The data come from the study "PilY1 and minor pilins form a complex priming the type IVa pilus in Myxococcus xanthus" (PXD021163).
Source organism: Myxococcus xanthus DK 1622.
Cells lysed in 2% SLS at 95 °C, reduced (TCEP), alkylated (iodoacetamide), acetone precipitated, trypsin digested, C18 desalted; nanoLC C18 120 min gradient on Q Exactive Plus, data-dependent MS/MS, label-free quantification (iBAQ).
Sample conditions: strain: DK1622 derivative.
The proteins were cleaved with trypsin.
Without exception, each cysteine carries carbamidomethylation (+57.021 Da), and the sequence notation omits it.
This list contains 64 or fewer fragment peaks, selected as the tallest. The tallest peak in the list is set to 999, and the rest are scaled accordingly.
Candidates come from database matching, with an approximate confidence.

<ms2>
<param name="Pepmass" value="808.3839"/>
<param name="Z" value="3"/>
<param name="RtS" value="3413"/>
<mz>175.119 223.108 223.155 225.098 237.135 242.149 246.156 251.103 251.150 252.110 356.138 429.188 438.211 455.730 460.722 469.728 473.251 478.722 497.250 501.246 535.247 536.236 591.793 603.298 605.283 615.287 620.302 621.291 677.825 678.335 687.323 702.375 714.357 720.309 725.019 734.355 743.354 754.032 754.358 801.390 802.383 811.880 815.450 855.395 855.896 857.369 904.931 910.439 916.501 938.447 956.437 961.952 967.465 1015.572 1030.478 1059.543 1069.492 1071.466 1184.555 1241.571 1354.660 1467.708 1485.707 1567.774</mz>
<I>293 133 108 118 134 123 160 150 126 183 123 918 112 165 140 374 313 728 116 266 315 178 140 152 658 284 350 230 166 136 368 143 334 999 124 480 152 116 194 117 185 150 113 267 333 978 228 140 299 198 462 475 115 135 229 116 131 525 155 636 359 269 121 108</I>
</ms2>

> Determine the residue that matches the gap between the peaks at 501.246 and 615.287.
Taking the difference yields 114.041, in agreement with asparagine (N), residue mass 114.043.

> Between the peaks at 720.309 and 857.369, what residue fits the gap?
With a residue mass of 137.059, histidine (H) matches the gap of 137.060.

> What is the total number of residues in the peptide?
The peptide is 21 residues long.

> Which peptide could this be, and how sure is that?
YSLHNVSHMLGLDVHDCAQAR (prob. 99%)

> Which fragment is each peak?
175.119  y1
246.156  y2
605.283  y5
720.309  y6
857.369  y7
429.188  y7 2+
956.437  y8
478.722  y8 2+
1071.466  y9
536.236  y9 2+
1184.555  y10
1241.571  y11
621.291  y11 2+
1354.660  y12
677.825  y12 2+
1485.707  y13
743.354  y13 2+
811.880  y14 2+
855.395  y15 2+
904.931  y16 2+
961.952  y17 2+
1030.478  y18 2+
687.323  y18 3+
725.019  y19 3+
754.032  y20 3+
251.103  b2
501.246  b4
615.287  b5
714.357  b6
801.390  b7
938.447  b8
469.728  b8 2+
1069.492  b9
535.247  b9 2+
591.793  b10 2+
620.302  b11 2+
1467.708  b13
734.355  b13 2+
460.722  b8-H2O 2+
223.108  a2
473.251  a4
802.383  precursor-H2O 3+
223.155  internal LH-CO
225.098  internal SH
237.135  internal VH
251.150  internal LH
252.110  internal HN
356.138  internal SHM
438.211  internal HNVS
855.896  y15 2+ 13C